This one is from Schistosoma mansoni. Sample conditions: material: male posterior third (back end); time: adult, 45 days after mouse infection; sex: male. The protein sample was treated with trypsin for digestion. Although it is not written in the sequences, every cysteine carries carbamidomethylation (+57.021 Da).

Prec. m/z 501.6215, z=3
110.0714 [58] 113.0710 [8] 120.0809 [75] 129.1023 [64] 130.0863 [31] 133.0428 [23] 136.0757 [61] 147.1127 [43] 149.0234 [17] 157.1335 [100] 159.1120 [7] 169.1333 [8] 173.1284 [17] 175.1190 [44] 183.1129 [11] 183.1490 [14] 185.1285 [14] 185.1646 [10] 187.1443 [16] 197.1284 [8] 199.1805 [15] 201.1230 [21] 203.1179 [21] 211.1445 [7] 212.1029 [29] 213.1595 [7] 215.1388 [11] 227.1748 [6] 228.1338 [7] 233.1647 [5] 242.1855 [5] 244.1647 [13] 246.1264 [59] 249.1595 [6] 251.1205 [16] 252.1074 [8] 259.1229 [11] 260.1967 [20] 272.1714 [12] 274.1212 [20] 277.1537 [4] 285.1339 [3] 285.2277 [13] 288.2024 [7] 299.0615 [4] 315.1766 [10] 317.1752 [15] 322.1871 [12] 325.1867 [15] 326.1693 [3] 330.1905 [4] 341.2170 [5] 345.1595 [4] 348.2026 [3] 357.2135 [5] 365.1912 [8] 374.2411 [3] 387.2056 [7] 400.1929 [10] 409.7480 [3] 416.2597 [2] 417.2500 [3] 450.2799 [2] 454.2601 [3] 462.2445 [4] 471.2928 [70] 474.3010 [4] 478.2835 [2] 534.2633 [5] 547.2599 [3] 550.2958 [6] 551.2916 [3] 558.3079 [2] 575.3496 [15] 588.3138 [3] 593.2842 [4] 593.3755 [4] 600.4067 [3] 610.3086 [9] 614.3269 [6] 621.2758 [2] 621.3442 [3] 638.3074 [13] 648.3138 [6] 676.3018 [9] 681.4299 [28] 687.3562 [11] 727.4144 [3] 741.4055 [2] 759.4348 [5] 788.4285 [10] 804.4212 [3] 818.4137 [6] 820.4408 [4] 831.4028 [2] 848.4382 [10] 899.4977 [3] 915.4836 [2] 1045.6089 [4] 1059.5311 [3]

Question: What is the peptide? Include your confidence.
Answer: AICILNHPIPNIK
P(correct): 0.99

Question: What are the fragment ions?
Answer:
110.0714,imm. H
129.1023,y1-H2O
130.0863,y1-NH3
133.0428,imm. C(cam)
147.1127,y1
157.1335,a2
185.1285,b2
242.1855,y2-H2O
260.1967,y2
325.1867,internal-IPN
341.2170,y6++
345.1595,b3
348.2026,internal-HPI
357.2135,y3-NH3
365.1912,internal-LNH
374.2411,y3
387.2056,internal-ICI
409.7480,y7++
462.2445,internal-LNHP
471.2928,y4
681.4299,y6
804.4212,b7-H2O
1045.6089,y9

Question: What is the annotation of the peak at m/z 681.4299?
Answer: What appears at m/z 681.4299 is y6, namely the last 6 residues (PIPNIK), charge 1+.

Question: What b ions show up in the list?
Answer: b2 and b3.

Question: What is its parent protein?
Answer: Rab GDP dissociation inhibitor (G4VC25), residues 305 to 317.